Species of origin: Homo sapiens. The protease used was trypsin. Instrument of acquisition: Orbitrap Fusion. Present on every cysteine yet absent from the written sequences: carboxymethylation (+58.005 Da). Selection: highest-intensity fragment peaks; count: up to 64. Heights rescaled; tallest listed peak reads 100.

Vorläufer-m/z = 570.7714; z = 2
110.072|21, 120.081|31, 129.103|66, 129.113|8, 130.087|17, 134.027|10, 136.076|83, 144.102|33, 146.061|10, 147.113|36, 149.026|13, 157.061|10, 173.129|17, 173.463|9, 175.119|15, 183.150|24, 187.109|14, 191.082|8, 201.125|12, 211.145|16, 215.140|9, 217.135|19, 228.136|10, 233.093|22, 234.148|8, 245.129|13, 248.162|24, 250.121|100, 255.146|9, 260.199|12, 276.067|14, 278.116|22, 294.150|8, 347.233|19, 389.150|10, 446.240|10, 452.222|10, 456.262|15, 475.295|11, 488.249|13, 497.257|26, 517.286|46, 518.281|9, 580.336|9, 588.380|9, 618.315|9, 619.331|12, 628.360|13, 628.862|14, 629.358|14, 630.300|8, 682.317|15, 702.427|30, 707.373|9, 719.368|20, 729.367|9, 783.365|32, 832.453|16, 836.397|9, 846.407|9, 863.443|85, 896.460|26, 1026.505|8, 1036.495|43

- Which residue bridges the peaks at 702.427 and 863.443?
  Subtraction gives 161.016, which matches the residue mass of cysteine (C) with carboxymethylation (161.015).

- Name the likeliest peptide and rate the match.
  NYCNIQVTK 0.99

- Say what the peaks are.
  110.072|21 ?, 120.081|31 ?, 129.103|66 y1-H2O, 129.113|8 ?, 130.087|17 y1-NH3, 134.027|10 ?, 136.076|83 imm(Y), 144.102|33 ?, 146.061|10 ?, 147.113|36 y1, 149.026|13 ?, 157.061|10 ?, 173.129|17 ?, 173.463|9 ?, 175.119|15 ?, 183.150|24 ?, 187.109|14 ?, 191.082|8 ?, 201.125|12 ?, 211.145|16 ?, 215.140|9 ?, 217.135|19 ?, 228.136|10 ?, 233.093|22 ?, 234.148|8 ?, 245.129|13 ?, 248.162|24 y2, 250.121|100 a2, 255.146|9 ?, 260.199|12 ?, 276.067|14 ?, 278.116|22 b2, 294.150|8 ?, 347.233|19 y3, 389.150|10 ?, 446.240|10 ?, 452.222|10 ?, 456.262|15 ?, 475.295|11 y4, 488.249|13 ?, 497.257|26 ?, 517.286|46 ?, 518.281|9 ?, 580.336|9 ?, 588.380|9 y5, 618.315|9 ?, 619.331|12 ?, 628.360|13 ?, 628.862|14 ?, 629.358|14 ?, 630.300|8 ?, 682.317|15 ?, 702.427|30 y6, 707.373|9 ?, 719.368|20 ?, 729.367|9 ?, 783.365|32 ?, 832.453|16 ?, 836.397|9 ?, 846.407|9 y7-NH3, 863.443|85 y7, 896.460|26 ?, 1026.505|8 y8, 1036.495|43 ?

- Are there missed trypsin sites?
  Zero missed sites.

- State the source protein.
  Coatomer subunit delta (ARCN1, P48444), residues 477 to 485.

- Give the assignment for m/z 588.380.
  Identity of m/z 588.380: y5 - the last 5 residues (IQVTK), charge 1+.

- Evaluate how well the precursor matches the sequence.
  Taking 570.7713 as the calculated m/z, the error equals +0.1 ppm.